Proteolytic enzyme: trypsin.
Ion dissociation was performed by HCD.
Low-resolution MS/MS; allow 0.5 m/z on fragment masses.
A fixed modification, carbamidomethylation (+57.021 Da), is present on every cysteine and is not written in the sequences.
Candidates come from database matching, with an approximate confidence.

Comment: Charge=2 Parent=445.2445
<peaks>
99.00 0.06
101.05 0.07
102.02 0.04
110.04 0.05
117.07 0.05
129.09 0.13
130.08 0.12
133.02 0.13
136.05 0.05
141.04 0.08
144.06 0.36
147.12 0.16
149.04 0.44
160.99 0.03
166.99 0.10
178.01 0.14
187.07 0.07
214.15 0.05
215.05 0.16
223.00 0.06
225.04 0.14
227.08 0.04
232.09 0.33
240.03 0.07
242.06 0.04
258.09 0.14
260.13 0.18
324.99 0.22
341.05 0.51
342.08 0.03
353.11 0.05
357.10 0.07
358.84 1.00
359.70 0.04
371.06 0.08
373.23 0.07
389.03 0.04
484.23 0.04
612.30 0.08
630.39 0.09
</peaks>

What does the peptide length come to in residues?
It contains 7 residues.

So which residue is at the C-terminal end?
That is lysine (K).

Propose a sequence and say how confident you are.
CVEQILK
How sure: 0.98

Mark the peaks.
129.09: y1-H2O, 133.02: a1, 147.12: y1, 232.09: a2, 242.06: b2-H2O, 260.13: b2 or y2, 371.06: b3-H2O, 373.23: y3, 389.03: b3, 484.23: y4-NH3, 630.39: y5

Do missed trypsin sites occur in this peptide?
It has none.

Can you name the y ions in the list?
y1, y3 and y5.

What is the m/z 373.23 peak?
m/z 373.23 = y3; the last 3 residues (ILK), charge 1+.